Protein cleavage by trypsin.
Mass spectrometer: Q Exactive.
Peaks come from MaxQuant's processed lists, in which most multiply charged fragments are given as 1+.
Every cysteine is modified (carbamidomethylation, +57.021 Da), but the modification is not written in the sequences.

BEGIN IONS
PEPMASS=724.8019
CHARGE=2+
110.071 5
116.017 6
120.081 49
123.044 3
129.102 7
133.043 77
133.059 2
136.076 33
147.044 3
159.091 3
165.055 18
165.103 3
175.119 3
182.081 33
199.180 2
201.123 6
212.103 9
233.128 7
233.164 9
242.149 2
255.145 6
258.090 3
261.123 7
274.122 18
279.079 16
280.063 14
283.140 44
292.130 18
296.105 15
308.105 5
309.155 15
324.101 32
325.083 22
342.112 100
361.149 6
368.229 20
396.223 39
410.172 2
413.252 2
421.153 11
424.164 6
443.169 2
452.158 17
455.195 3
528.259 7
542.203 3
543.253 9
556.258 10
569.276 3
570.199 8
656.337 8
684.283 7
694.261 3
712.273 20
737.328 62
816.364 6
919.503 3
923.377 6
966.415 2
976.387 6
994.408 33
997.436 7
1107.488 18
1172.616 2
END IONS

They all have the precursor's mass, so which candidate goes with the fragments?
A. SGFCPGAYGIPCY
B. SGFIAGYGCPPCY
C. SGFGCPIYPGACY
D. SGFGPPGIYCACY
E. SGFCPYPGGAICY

The answer is E. Compare the matched b and y ions: 6 for A, 4 for B, 4 for C, 5 for D and 11 for E.

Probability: 0.99
Fragment matches:
y2+ 342.112
Imm-C(cam) 133.043
y7+ 737.328
Imm-F 120.081
internal PGGA 283.140
internal PGGAI 396.223
Imm-Y 136.076
b10+ 994.408
y1+ 182.081
y2-H2O+ 324.101
b6+ 712.273
b3-H2O+ 274.122
b11+ 1107.488
b3+ 292.130
b4+ 452.158
internal CPY 421.153
internal PGGAIC 556.258
internal PYPGGA 543.253
internal PGG 212.103
internal PY-CO 233.128
a6+ 684.283
internal PY 261.123
y9+ 997.436
b9+ 923.377
b10-H2O+ 976.387
a4+ 424.164
internal FC 308.105
y3+ 455.195
internal CP 258.090
b6-H2O+ 694.261
internal GAI 242.149
a10+ 966.415